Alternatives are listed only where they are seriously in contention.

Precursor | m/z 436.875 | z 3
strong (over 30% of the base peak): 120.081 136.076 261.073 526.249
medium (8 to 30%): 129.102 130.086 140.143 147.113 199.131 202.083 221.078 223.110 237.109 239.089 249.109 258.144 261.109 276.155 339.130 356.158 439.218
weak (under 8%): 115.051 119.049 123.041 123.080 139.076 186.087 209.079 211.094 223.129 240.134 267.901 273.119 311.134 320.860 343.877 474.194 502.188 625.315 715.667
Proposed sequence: SNATYFVSYEK, high
Mods: none; Formula: C60H85N13O20; Calculated monoisotopic mass: 1307.6034 Da; Matched intensity: 55%; Cleavages seen: 7 of 10; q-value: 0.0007; Measured neutral mass: 1307.603 Da; Residues the ladder does not order: S1-N2, T4-F6
Assigned peaks: 147.11 y1, 276.16 y2, 439.22 y3, 526.25 y4, 625.32 y5, 202.08 b2, 273.12 b3, 129.10 y1-18, 130.09 y1-17, 258.14 y2-18, 356.16 b4-18, 186.09 internal NA, 120.08 imm. F, 136.08 imm. Y

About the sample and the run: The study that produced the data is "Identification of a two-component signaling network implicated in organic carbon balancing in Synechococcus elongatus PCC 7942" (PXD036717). The sample analysed here came from Synechococcus elongatus PCC 7942 = FACHB-805. The sample: strain: PCC 7942; material: cells; genotype: sucrose export strain (CscB-SPS); extract: streptavidin-enriched biotinylated proteins; comparison: ManS-APEX2 bait versus parent strain without fusion. Protease for the digest: trypsin. The mass spectrometer was Q Exactive. Fragment peaks have been charge-reduced to 1+ wherever their charge could be determined.